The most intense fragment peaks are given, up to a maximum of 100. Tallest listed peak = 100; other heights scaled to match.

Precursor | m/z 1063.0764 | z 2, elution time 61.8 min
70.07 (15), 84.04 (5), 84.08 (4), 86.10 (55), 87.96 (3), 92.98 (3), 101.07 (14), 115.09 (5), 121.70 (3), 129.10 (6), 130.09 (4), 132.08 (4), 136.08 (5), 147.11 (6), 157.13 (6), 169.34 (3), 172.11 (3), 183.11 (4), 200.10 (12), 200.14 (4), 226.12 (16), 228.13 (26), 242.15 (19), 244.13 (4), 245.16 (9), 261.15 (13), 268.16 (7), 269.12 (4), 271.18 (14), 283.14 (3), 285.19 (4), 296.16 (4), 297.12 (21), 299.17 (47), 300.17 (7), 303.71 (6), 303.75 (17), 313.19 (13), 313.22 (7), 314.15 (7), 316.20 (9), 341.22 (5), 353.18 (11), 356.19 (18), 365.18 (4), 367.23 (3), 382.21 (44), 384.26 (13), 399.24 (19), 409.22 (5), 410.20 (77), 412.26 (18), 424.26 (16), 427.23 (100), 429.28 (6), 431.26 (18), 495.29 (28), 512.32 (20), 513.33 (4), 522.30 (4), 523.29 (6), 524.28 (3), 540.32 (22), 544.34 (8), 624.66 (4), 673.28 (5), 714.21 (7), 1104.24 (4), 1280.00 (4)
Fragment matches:
- y1, 147.11
- y2, 261.15
- y4, 431.26
- y5, 544.34
- b3, 228.13
- b4, 356.19
- b5, 427.23
- b6, 540.32
- y1-H2O, 129.10
- y1-NH3, 130.09
- y2-NH3, 244.13
- b5-H2O, 409.22
- b5-NH3, 410.20
- b6-H2O, 522.30
- b6-NH3, 523.29
- a3, 200.14
- a5, 399.24
- a6, 512.32
- int(QA), 200.10
- int(PQ), 226.12
- int(LQ), 242.15
- int(PQG), 283.14
- int(GLQ), 299.17
- int(LQA), 313.19
- int(QGQ), 314.15
- int(QVL), 341.22
- int(AQVL), 412.26
- P immonium, 70.07
- Q-NH3 immonium, 84.04
- K-NH3 immonium, 84.08
- L/I immonium, 86.10
- Q immonium, 101.07
Matches:
* GGLQAIPQGQFDAAQVLGLNK, probable
Chemical formula: C94H153N27O29
Calculated monoisotopic mass: 2124.1328 Da
Precursor mass error: +2.6 ppm
Protein's organism: Fructobacillus tropaeoli
Order taken from the database: G1-L3, P7-V16, G18-L19

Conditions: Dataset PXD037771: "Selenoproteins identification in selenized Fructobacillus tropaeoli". Organism(s): Fructobacillus tropaeoli. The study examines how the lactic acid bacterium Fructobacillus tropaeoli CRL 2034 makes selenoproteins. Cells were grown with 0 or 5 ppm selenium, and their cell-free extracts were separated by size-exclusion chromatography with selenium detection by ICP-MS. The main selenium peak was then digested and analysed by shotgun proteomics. Conditions of this sample: strain: CRL 2034; material: cell-free extract; medium: MRSf; time: 24 h growth; extract: size-exclusion chromatography selenium peak fraction, trypsin digest. The protease used was trypsin. Setup: Q Exactive HF, HCD.